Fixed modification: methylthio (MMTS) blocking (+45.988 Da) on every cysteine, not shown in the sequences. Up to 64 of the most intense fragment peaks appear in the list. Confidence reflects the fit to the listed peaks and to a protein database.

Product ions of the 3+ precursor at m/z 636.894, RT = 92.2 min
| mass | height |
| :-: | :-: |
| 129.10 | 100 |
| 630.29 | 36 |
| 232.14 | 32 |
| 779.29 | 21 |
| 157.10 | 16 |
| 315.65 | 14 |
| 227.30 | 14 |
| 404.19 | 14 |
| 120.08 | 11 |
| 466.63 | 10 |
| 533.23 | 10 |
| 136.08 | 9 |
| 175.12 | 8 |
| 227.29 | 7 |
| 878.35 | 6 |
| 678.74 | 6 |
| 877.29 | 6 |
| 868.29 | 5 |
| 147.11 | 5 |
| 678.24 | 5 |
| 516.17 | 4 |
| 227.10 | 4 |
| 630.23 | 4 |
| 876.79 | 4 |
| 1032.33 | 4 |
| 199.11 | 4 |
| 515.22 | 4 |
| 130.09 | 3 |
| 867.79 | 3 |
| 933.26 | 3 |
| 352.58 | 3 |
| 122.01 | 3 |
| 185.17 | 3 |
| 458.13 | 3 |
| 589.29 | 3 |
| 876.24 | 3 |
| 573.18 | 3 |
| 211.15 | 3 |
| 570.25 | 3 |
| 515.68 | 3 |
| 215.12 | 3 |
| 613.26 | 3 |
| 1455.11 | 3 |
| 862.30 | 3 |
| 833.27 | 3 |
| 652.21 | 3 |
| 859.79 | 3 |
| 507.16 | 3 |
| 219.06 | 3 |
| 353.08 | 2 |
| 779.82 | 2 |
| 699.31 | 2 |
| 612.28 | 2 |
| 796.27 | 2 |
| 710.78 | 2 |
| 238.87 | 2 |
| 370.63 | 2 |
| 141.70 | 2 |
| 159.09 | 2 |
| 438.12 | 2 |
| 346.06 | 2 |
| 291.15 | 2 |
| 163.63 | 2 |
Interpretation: GVSGSCNIDVVCPEGDGR, carrying an iron(III) ion in place of three protons (+52.911 Da) at an undetermined site
Chance of being right: 90%
Close rivals: none in contention
Organism: Achromobacter lyticus
Precursor neutral mass: 1907.660 Da
Fragment annotation:
175.12 → y1
232.14 → y2
404.19 → y4
533.23 → y5
630.29 → y6
315.65 → y6++
779.29 → y7
878.35 → y8
573.18 → y10++
833.27 → y15++
876.79 → y16++
157.10 → b2
215.12 → y2-NH3
515.22 → y5-H2O
612.28 → y6-H2O
613.26 → y6-NH3
129.10 → a2
199.11 → internal-PE-CO
227.10 → internal-PE
877.29 → y16++ M+1

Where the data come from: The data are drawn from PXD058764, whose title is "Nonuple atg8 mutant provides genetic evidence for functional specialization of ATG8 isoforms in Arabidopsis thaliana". Organism(s): Arabidopsis thaliana. The sample: strain: Col-0; material: seedlings, 7-day-old; extract: streptavidin pull-down of biotinylated proteins, on-bead trypsin digest. The protease here was trypsin. The spectra come from Orbitrap Exploris 480, and fragmentation was by HCD.